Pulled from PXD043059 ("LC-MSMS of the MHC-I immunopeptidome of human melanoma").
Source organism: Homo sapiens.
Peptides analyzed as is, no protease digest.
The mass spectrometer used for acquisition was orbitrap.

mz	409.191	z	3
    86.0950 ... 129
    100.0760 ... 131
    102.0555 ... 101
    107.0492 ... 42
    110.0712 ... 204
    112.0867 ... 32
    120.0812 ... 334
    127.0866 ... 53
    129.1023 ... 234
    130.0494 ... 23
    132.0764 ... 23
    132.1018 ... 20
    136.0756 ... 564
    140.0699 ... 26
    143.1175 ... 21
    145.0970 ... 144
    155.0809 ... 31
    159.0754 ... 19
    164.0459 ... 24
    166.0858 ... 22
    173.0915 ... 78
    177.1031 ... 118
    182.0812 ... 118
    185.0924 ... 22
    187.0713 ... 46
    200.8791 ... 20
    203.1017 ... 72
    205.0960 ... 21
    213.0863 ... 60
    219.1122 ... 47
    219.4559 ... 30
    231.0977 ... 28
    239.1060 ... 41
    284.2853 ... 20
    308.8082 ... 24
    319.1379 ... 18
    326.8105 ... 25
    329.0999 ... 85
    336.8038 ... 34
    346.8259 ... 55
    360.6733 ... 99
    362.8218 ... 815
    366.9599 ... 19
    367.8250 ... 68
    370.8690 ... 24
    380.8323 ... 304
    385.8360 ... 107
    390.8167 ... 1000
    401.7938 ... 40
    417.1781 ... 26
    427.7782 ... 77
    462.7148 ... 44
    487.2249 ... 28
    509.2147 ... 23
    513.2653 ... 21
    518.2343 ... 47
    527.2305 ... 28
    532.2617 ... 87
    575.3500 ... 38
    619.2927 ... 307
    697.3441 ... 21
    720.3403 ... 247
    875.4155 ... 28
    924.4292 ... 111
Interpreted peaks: y1 (182.0812) | y2 (319.1379) | y4 (532.2617) | y5 (619.2927) | y6 (720.3403) | y6^2 (360.6733) | y8 (924.4292) | y8^2 (462.7148) | b2 (173.0915) | y9-H2O^2 (518.2343) | b2-H2O (155.0809) | a2 (145.0970) | E immonium (102.0555) | H immonium (110.0712) | R-NH3 immonium (112.0867) | F immonium (120.0812) | Y immonium (136.0756)
First choice: ATEGFTSGRHY - 0.99
Mods: none; Elemental formula: C53H76N16O18; Calculated monoisotopic mass: 1224.5523 Da; Intensity explained: 38%; Bonds covered: 7 of 10; Protein match: E3 ubiquitin-protein ligase TRIM39 (TRIM39, Q9HCM9); Organism: Homo sapiens; Observed mass: 1224.551 Da